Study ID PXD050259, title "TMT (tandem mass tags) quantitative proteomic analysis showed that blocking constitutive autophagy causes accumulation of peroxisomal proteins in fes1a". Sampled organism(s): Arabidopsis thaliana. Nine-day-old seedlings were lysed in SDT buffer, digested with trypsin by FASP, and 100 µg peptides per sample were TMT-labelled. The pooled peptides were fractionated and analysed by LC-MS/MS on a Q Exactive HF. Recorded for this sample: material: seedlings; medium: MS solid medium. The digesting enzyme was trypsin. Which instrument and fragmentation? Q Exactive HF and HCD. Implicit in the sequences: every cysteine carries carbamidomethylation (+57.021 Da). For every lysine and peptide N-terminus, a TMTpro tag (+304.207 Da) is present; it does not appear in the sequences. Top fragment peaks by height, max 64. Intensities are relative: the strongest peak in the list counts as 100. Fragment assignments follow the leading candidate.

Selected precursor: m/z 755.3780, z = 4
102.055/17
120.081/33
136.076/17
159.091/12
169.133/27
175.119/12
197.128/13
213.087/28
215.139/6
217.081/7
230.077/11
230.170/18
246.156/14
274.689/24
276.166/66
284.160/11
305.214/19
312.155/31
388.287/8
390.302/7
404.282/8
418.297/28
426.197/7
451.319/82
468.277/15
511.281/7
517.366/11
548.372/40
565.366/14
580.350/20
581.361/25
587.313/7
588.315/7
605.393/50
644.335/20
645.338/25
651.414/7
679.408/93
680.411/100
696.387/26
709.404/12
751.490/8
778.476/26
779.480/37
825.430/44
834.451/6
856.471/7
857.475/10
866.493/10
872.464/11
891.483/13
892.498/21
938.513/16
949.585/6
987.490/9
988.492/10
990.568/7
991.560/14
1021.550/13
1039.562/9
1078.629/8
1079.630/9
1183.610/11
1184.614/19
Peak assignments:
451.319 → y1
605.393 → y3
825.430 → b4
548.372 → y2
696.387 → b3
581.361 → b2
274.689 → y2²⁺
305.214 → intact tag
102.055 → immonium E
136.076 → immonium Y
938.513 → b5
468.277 → b1
1021.550 → b6-H2O
159.091 → immonium W
1039.562 → b6
Possible identities:
1. YLDELTLNDNMWDDGNSLGPK - 0.90
Modifications: only the fixed ones; Molecular formula: C120[13C]14H206N28[15N]4O44S; Calculated monoisotopic mass: 3017.4937 Da; Precursor mass error: -3.6 ppm; Intensity explained: 31%; Residues the ladder does not order: L7-L18